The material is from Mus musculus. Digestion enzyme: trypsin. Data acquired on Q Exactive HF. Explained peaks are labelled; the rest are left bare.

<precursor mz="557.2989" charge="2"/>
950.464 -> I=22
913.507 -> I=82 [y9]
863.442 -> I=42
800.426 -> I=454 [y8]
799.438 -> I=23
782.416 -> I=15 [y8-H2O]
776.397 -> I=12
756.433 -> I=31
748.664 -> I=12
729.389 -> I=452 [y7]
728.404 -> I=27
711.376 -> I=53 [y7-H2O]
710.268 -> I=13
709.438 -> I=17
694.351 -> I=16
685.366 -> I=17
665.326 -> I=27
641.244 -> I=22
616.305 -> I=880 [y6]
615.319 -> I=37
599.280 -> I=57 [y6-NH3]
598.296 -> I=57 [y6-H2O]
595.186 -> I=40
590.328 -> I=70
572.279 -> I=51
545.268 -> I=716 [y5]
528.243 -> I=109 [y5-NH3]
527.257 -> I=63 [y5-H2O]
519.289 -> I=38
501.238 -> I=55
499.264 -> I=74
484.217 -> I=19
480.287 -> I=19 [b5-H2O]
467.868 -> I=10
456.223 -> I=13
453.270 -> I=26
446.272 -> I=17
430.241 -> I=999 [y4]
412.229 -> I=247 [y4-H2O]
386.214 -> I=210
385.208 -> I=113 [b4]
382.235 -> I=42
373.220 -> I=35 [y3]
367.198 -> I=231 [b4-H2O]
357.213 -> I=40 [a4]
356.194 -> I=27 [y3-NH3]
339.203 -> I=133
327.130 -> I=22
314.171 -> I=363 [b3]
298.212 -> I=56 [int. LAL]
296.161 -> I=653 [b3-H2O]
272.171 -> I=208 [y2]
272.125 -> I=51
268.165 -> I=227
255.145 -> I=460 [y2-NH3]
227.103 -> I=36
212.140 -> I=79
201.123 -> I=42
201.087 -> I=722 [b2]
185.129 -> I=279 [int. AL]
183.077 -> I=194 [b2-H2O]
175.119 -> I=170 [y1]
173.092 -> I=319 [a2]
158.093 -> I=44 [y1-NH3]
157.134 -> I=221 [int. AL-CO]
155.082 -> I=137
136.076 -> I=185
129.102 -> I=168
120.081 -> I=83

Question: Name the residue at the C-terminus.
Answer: The residue is arginine (R).

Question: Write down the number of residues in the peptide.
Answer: 11 residues.

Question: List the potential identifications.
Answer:
1. EALALAN[Deamidated]GTPR: 0.99

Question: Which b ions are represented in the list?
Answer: b2, b3 and b4.

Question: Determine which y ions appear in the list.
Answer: y1, y2, y3, y4, y5, y6, y7, y8 and y9.